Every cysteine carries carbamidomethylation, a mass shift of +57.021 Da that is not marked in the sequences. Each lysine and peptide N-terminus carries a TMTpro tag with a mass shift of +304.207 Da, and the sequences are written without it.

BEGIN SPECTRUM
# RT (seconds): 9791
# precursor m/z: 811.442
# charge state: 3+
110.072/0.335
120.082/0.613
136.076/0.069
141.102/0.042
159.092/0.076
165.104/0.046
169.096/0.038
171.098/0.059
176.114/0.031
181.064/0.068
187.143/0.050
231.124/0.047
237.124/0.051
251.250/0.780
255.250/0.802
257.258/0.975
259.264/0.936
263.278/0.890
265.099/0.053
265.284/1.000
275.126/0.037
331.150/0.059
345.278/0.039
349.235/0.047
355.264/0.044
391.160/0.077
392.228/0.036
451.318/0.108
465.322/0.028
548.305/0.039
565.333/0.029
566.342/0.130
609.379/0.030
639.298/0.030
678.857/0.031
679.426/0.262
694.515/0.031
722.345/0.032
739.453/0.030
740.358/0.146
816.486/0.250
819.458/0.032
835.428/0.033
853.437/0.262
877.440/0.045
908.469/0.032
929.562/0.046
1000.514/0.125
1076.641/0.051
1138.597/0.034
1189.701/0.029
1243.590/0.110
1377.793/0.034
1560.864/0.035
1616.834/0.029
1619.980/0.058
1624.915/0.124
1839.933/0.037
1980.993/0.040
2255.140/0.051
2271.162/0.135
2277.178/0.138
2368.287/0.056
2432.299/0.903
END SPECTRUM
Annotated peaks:
- immonium H, 110.07
- immonium F, 120.08
- int(FQD), 391.16
- y1, 451.32
- y2, 566.34
- b3, 639.30
- y3, 679.43
- b4-H2O, 722.35
- b4, 740.36
- y4, 816.49
- b5-H2O, 835.43
- b5, 853.44
- b12(2+), 877.44
- y5, 929.56
- b6, 1000.51
- y6, 1076.64
- b8, 1243.59
- b11, 1616.83
- p, 2432.30
Likeliest peptide: SSCTLFQDIFLHLDK
Certainty: confident, 99%
Other contenders: none found
Modified residues: only the fixed ones
Formula: C98[13C]14H176N22[15N]4O31S
Monoisotopic mass: 2431.3067 Da
Intensity explained: 33%
Backbone bonds with an ion: 11 of 14
Observed mass: 2431.304 Da

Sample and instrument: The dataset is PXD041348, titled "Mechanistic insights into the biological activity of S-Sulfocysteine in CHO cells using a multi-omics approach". The sample material stems from Cricetulus griseus. Recorded for this sample: run type: fraction series; strain: CHO-K1 GS; material: cells; extract: tryptic peptides, high pH reversed-phase fraction; fraction: fraction 4. Enzymatic digestion was performed using trypsin. Data were collected on timsTOF Pro.